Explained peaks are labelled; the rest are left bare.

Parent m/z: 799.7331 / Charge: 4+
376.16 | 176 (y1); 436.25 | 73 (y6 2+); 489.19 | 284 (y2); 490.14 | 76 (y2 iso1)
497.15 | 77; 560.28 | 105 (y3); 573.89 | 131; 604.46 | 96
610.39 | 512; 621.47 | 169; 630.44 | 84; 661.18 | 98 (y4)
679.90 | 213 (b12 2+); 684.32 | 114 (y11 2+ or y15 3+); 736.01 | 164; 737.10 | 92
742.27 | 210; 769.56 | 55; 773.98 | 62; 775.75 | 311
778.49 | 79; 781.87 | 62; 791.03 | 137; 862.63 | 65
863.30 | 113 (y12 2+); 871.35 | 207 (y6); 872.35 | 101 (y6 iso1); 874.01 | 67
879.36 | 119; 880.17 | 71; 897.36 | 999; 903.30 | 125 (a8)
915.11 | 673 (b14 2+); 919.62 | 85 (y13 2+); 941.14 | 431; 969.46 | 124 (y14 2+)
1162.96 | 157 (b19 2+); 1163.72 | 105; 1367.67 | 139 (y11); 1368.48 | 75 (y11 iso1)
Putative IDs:
1) [TMT6plex]-SAAC[Carbamidomethyl]LAAGNTLVLK[TMT6plex]PAQVTPLTALK[TMT6plex] - 85%
2) [TMT6plex]-TAAC[Carbamidomethyl]LAAGNTVVIK[TMT6plex]PAQVTPLTALK[TMT6plex] - 5%
The evidence is split between these peptides.
Formula: C135[13C]12H254N33[15N]3O39S
Mass error: -0.0 ppm
Intensity explained: 42%
Protein's organism: Mus musculus

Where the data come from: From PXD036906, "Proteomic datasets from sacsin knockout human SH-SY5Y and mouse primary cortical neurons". The analysed material came from Mus musculus. Digestion: trypsin. Fragmentation = CID. Fragment tolerance: 0.5 m/z.